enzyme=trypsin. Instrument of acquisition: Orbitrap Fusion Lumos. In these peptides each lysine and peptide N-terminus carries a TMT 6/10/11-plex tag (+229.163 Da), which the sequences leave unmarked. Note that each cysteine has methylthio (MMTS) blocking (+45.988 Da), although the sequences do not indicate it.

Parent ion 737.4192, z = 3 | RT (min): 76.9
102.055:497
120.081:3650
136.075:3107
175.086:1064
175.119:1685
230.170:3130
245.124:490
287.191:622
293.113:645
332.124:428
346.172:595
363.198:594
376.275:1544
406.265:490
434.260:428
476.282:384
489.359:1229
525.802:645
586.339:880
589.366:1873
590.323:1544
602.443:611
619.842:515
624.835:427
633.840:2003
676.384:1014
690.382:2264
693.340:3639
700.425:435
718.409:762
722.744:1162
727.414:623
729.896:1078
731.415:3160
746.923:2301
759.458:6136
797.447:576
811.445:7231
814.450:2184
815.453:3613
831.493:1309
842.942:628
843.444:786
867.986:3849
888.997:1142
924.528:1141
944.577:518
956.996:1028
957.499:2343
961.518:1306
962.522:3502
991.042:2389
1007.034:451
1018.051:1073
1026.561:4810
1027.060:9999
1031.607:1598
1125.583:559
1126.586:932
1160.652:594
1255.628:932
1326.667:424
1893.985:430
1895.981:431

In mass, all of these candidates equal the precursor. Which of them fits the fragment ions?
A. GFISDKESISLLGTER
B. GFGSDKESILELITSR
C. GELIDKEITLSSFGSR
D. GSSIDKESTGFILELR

B = GFGSDKESILELITSR.

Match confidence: 99%
Peaks accounted for: 102.055 is E immonium | 120.081 is F immonium | 175.119 is y1 | 230.170 is tag ion | 245.124 is y2-NH3 | 287.191 is b1 | 346.172 is y3-NH3 | 363.198 is y3 | 406.265 is a2 | 434.260 is b2 | 476.282 is y4 | 525.802 is b6++ | 589.366 is y5 | 590.323 is b7++ | 624.835 is b8-H2O++ | 633.840 is b8++ | 690.382 is b9++ | 693.340 is b5 | 718.409 is y6 | 731.415 is prec-H2O+++ | 746.923 is b10++ | 759.458 is y11++ | 811.445 is b11++ | 831.493 is y7 | 867.986 is b12++ | 888.997 is y14++ | 924.528 is b13++ | 944.577 is y8 | 1031.607 is y9 | 1160.652 is y10